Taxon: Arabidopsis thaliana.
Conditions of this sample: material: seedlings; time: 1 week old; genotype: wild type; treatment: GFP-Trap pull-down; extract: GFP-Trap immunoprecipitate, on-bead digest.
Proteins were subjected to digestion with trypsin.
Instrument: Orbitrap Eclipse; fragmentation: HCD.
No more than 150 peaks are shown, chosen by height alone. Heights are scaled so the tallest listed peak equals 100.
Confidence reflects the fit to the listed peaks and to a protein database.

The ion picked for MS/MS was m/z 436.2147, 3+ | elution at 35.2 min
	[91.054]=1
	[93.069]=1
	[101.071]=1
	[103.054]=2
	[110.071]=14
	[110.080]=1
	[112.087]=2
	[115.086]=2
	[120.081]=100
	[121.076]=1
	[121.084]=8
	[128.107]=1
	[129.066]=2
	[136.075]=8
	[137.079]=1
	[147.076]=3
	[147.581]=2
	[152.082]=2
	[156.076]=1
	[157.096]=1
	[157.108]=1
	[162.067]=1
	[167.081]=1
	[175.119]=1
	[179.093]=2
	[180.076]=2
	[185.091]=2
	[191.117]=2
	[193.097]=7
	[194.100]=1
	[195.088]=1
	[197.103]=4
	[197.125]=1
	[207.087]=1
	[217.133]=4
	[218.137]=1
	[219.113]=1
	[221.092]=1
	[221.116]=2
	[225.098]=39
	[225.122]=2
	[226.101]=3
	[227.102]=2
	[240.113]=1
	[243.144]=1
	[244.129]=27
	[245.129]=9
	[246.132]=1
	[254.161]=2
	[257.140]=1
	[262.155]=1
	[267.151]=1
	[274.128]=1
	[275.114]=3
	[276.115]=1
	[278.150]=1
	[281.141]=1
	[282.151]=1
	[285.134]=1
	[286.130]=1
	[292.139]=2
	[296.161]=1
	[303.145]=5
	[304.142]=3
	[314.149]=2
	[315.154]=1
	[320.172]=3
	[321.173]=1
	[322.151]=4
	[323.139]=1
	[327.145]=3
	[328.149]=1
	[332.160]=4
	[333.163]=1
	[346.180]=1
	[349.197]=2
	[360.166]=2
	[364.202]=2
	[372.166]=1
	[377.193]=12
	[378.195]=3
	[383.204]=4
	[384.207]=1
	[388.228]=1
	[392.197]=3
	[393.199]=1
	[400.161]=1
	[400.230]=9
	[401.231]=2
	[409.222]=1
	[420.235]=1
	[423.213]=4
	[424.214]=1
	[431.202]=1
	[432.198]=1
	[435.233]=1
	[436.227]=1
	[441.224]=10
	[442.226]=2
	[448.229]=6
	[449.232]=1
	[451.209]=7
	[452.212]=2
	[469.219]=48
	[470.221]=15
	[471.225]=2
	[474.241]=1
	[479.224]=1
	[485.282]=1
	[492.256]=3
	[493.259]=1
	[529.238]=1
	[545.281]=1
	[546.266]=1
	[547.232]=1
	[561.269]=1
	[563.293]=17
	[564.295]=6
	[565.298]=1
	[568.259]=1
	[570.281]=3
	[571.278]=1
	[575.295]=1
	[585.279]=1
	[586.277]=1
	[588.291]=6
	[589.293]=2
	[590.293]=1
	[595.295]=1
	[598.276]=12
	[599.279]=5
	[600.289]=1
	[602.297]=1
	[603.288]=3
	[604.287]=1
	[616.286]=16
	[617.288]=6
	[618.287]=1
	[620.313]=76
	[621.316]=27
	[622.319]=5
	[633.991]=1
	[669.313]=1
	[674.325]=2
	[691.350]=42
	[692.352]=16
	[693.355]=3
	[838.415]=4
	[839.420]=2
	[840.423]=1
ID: HSPFFAGYRPQ - firm, 99%
Modified residues: none | Elemental formula: C62H83N17O15 | Mass error: -2.4 ppm | Matched intensity: 88% | Bonds covered: 9 of 10 | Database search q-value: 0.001 | Neutral mass: 1305.622 Da
Fragment assignments:
mz,ion
101.07,immonium Q
110.07,immonium H
112.09,immonium R-17
120.08,immonium F
121.08,immonium F isotope
129.07,y1-18
136.08,immonium Y
137.08,immonium Y isotope
147.08,y1
157.10,int. SP-28
167.08,int. SP-18
185.09,int. SP
191.12,int. FA-28
193.10,int. GY-28
194.10,int. GY-28 isotope
197.10,a2
207.09,b2-18
217.13,int. PF-28
218.14,int. PF-28 isotope
219.11,int. FA
221.09,int. GY
225.10,b2
226.10,b2 isotope
244.13,y2
245.13,int. PF
246.13,int. PF isotope
254.16,int. RP
282.15,y4^2
304.14,b3-18
314.15,int. SPF-18
315.15,int. SPF-18 isotope
320.17,int. YR
321.17,int. YR isotope
322.15,b3
332.16,int. SPF
333.16,int. SPF isotope
346.18,y6^2
377.19,int. GYR
378.20,int. GYR isotope
383.20,y3-17
384.21,y3-17 isotope
392.20,int. PFF
393.20,int. PFF isotope
400.23,y3
401.23,y3 isotope
441.22,a4
442.23,a4 isotope
448.23,int. AGYR
449.23,int. AGYR isotope
451.21,b4-18
452.21,b4-18 isotope
469.22,b4
470.22,b4 isotope
471.23,b4 2nd isotope
479.22,int. SPFF
545.28,y4-18
546.27,y4-17
563.29,y4
564.30,y4 isotope
565.30,y4 2nd isotope
588.29,a5
589.29,a5 isotope
590.29,a5 2nd isotope
598.28,b5-18
599.28,b5-18 isotope
603.29,y5-17
604.29,y5-17 isotope
616.29,b5
617.29,b5 isotope
618.29,b5 2nd isotope
620.31,y5
621.32,y5 isotope
622.32,y5 2nd isotope
669.31,b6-18
674.33,y6-17
691.35,y6
692.35,y6 isotope
693.36,y6 2nd isotope
838.42,y7
839.42,y7 isotope
840.42,y7 2nd isotope